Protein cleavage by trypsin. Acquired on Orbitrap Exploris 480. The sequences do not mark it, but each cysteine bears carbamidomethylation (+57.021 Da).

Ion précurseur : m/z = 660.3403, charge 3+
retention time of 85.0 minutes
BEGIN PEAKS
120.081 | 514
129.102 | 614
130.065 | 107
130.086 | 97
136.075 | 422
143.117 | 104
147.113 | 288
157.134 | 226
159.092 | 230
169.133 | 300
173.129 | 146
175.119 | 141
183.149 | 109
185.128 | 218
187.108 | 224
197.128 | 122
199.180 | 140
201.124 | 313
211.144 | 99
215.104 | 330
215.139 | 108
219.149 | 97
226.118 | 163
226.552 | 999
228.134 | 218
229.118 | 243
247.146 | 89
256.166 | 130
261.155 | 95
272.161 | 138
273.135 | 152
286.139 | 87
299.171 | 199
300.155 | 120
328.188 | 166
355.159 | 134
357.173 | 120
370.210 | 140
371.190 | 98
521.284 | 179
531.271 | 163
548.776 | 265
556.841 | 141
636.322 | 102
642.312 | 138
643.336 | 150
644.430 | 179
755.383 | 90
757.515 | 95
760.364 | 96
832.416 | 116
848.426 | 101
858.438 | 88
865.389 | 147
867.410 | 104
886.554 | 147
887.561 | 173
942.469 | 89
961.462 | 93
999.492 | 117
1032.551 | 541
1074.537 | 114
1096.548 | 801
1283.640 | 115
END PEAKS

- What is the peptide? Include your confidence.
  VDIAALNWPSYLDAM(ox)RK, probability 0.99

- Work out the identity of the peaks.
  129.102 y1-H2O; 130.086 y1-NH3; 136.075 imm(Y); 147.113 y1; 159.092 imm(W); 187.108 a2; 215.104 b2; 256.166 internal IAA; 299.171 internal ALN; 300.155 internal DIA; 328.188 b3; 370.210 internal AALN; 521.284 y4; 548.776 y9^2; 636.322 y5; 755.383 y12^2; 999.492 y8; 1032.551 y9-CH4SO; 1096.548 y9

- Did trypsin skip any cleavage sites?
  Missed cleavage count: 1; located after R16.

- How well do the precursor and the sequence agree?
  Calculated m/z: 660.3400; error: +0.4 ppm.